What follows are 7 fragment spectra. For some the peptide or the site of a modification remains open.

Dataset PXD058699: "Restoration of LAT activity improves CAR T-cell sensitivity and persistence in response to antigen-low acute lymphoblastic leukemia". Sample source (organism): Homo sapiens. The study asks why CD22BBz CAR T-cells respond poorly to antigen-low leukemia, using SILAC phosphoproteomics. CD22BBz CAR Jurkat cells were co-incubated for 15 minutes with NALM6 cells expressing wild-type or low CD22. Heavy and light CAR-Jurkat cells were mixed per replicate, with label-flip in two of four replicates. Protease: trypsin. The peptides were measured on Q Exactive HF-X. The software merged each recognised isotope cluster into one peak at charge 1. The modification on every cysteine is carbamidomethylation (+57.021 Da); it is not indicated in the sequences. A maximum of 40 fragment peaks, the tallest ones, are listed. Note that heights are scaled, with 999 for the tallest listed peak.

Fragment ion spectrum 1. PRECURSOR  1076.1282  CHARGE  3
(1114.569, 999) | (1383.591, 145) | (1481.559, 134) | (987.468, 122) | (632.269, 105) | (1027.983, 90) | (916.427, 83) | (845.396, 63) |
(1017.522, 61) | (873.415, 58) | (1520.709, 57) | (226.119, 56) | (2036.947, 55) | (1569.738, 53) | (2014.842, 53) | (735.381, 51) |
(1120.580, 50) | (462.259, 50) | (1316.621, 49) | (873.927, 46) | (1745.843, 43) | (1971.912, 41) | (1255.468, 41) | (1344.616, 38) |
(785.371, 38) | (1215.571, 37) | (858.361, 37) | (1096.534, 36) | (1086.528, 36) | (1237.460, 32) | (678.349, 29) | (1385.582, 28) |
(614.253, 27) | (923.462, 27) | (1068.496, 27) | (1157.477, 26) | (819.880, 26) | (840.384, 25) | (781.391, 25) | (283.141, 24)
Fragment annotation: y6 678.349, y7 735.381, y10 1017.522, y11 1114.569, y13 1316.621, y15 1520.709, y17 1745.843, y17++ 873.415, y19 1971.912, b10 1255.468, b12 1481.559, y11-H2O 1096.534, b4-H2O 462.259, b10-H3PO4 1157.477, b10-H2O 1237.460, b12-H3PO4 1383.591, b18-H3PO4 2014.842, PQ internal 226.119, PQG internal 283.141, PQGFSD internal 632.269
Candidate: RHSVS[Phospho]EMTSCPEPQGFSDPPGQGPTGTFR (40%); else RHSVSEMT[Phospho]SCPEPQGFSDPPGQGPTGTFR (20%); else RHS[Phospho]VSEMTSCPEPQGFSDPPGQGPTGTFR (15%); else RHSVSEMTS[Phospho]CPEPQGFSDPPGQGPTGTFR (10%)
Positional isomers that this scan does not fully resolve.

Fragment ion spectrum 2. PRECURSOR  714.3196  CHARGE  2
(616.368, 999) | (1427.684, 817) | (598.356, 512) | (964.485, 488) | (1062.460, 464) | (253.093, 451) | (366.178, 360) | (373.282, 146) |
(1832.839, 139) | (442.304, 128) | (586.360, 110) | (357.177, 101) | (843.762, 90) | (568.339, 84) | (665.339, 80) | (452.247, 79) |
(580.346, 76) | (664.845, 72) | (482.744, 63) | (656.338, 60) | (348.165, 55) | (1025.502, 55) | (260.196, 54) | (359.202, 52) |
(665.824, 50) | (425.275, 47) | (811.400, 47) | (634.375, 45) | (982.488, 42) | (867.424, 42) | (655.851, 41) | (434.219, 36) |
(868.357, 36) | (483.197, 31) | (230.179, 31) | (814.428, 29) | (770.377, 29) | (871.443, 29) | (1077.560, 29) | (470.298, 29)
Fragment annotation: y3 359.202, y8 868.357, y10 1062.460, b2 253.093, b3 366.178, y8-H3PO4 770.377, y9-H3PO4 867.424, y9-H3PO4++ 434.219, y10-H3PO4 964.485, y10-H3PO4++ 482.744, y11-H3PO4 1077.560, b3-H2O 348.165
Candidate: DHLPPPSSAS[Phospho]PSR (45%); else DHLPPPSS[Phospho]ASPSR (30%); else DHLPPPS[Phospho]SASPSR (15%)
Positional isomers that this scan does not fully resolve.

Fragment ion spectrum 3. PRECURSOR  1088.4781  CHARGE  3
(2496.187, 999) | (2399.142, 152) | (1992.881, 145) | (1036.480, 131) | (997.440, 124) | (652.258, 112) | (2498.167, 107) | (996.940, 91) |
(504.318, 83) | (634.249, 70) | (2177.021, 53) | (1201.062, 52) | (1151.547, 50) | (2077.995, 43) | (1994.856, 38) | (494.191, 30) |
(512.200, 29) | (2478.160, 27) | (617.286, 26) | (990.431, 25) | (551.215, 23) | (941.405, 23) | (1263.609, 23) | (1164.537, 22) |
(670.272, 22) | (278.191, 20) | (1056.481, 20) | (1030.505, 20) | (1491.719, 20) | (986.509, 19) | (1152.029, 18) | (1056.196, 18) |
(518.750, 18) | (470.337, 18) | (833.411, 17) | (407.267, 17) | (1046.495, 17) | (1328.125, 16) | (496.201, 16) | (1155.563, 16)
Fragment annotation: y5 617.286, y9 1036.480, y9++ 518.750, y10 1164.537, y11 1263.609, y13 1491.719, y17 1992.881, y17++ 996.940, y20++ 1151.547, y21 2399.142, y22 2496.187, y22-H2O 2478.160, b5-H3PO4 512.200, b7-H3PO4 670.272, PPLV internal 407.267, PPPLV internal 504.318, y17++ isotope 997.440
Candidate: SS[Phospho]PEEGTPPPLVPECDVEVQPQGHPEESR (60%); else S[Phospho]SPEEGTPPPLVPECDVEVQPQGHPEESR (25%); else SSPEEGT[Phospho]PPPLVPECDVEVQPQGHPEESR (5%)
Positional isomers that this scan does not fully resolve.

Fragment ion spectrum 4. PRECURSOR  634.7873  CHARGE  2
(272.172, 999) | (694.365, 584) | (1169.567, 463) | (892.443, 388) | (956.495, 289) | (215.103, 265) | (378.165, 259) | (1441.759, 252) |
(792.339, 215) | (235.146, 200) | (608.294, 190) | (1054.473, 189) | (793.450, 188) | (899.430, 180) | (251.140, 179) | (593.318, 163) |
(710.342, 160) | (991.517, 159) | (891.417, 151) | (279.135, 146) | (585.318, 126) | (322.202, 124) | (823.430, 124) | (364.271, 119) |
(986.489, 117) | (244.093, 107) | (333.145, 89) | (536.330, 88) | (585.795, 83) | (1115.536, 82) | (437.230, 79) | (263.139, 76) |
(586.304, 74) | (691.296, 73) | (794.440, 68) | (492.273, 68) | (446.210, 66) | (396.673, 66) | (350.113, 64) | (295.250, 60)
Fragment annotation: y2 272.172, y5 691.296, y6 792.339, y6++ 396.673, y7 891.417, y7++ 446.210, y8 1054.473, b2 215.103, b3 378.165, y4-H3PO4 492.273, y5-H3PO4 593.318, y6-H3PO4 694.365, y8-H3PO4 956.495, b8-H3PO4 899.430, precursor-H3PO4++ 585.795, VY-CO internal 235.146, VY internal 263.139
Candidate: DVYVTTHT[Phospho]PR (98%)
Precursor mass error: +0.2 ppm | Residues the ladder does not order: D1-V2, T6-T8, P9-R10

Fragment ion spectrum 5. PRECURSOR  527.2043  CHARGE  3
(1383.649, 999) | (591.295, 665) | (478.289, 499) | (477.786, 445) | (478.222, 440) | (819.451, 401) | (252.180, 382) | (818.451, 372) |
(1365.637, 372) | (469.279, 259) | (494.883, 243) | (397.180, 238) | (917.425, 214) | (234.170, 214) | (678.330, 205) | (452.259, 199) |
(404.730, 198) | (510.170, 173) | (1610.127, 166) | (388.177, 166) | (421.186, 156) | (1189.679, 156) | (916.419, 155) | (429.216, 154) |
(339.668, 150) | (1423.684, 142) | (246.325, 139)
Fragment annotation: y5 591.295, y6 678.330, y6++ 339.668
Candidate: RHS[Phospho]HS[Phospho]HSPMSTR (40%); else RHSHS[Phospho]HS[Phospho]PMSTR (10%); else RHS[Phospho]HSHS[Phospho]PMSTR (5%)
Positional isomers that this scan does not fully resolve.

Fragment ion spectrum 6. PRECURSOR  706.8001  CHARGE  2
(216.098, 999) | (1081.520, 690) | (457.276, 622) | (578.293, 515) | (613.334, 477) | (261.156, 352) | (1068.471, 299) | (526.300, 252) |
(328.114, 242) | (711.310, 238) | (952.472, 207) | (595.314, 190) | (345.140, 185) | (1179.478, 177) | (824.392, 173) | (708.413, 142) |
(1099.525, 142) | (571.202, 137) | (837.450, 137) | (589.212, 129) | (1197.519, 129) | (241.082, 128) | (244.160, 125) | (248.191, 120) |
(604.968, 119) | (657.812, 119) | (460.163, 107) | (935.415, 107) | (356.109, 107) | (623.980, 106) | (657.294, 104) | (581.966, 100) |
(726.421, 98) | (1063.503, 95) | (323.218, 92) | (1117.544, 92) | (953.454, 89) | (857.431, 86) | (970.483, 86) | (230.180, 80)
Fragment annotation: y2 261.156, y4 457.276, y6 711.310, y7 824.392, y9 1068.471, y10 1197.519, b2 216.098, b3 345.140, b4 460.163, b5 589.212, y5-H3PO4 526.300, y6-H3PO4 613.334, y7-H3PO4 726.421, y8-H2O 935.415, y9-H3PO4 970.483, y10-H3PO4 1099.525, y10-H2O 1179.478, b3-NH3 328.114, b5-H2O 571.202, precursor-H3PO4++ 657.812
Candidate: SQEDEISS[Phospho]PVNK (95%)
Precursor mass error: -0.8 ppm | Residues the ladder does not order: S1-Q2, S7-S8, P9-V10, N11-K12

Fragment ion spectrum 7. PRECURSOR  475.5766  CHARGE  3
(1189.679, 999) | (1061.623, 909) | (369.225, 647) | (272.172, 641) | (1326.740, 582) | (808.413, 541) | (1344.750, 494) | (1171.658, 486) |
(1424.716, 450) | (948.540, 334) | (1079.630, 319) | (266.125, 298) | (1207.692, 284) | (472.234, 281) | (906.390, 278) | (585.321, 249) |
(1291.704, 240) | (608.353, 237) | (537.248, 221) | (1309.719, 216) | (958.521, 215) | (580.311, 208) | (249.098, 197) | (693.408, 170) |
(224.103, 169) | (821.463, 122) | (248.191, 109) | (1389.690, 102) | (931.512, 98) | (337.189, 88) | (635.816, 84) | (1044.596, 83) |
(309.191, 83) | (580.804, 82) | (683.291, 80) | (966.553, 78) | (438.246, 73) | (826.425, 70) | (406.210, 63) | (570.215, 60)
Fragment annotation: y2 272.172, y3 369.225, y10++ 580.311, b2 266.125, y4-H3PO4 438.246, y9-H3PO4 948.540, y10-H3PO4 1061.623, y11-H3PO4 1189.679, y11-NH3++ 635.816, b2-NH3 249.098, b9-H3PO4 958.521, precursor 1424.716
Candidate: HQLGPSLRS[Phospho]PPR (95%); else HQLGPS[Phospho]LRSPPR (5%)
Positional isomers that this scan does not fully resolve.
Precursor mass error: -0.4 ppm | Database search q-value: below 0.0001 | Residues the ladder does not order: H1-Q2, L3-S9, P11-R12